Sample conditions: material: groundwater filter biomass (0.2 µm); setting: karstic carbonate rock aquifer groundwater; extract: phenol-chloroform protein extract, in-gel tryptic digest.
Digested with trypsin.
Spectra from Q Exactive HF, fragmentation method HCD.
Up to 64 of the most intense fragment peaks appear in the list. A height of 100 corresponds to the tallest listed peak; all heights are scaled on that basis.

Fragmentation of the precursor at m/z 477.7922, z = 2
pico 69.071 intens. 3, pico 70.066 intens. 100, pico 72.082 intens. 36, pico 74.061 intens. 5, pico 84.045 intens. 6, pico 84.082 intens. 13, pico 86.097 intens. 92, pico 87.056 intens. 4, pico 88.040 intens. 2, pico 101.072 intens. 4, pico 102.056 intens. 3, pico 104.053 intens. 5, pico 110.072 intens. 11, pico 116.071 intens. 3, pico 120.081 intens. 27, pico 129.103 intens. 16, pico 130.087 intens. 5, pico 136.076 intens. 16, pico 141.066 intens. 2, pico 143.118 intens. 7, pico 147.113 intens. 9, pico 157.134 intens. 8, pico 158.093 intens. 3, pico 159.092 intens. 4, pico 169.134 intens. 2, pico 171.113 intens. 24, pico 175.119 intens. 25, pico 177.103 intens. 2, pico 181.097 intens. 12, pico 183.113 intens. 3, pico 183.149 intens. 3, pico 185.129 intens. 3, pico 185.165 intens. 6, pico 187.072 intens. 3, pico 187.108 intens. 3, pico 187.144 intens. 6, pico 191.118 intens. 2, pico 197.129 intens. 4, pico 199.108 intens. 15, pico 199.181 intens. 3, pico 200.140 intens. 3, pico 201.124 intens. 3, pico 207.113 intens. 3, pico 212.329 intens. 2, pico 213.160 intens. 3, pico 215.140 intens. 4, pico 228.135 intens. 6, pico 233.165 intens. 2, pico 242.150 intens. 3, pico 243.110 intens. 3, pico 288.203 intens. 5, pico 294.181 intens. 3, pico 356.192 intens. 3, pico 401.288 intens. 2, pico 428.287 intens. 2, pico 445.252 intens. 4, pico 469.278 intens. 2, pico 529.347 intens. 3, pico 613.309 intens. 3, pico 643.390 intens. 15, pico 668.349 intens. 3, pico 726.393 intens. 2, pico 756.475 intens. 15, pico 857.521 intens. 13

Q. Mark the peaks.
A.
175.12	y1+ +R
288.20	y2+ +I
401.29	y3+ +L
529.35	y4+ +Q
643.39	y5+ +N
756.48	y6+ +I
857.52	y7+ +T
199.11	b2+ +PT
158.09	y1-NH3+
181.10	b2-H2O+
294.18	b3-H2O+
171.11	a2+
469.28	p-NH3++
187.14	int. TI-CO
197.13	int. TI-H2O
200.14	int. IN-CO
215.14	int. TI
228.14	int. IN
242.15	int. QL
243.11	int. NQ
356.19	int. INQ
70.07	imm P
74.06	imm T
84.05	imm Q-NH3
86.10	imm L/I
87.06	imm N
101.07	imm Q

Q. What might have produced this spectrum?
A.
* PTINQLIR (high, 98%)

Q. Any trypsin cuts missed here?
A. No.

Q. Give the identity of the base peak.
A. The ion at m/z 70.066 is imm P, corresponding to the immonium ion of proline.

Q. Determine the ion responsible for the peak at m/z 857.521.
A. The ion y7+ accounts for m/z 857.521: the last 7 residues (TINQLIR), charge 1+.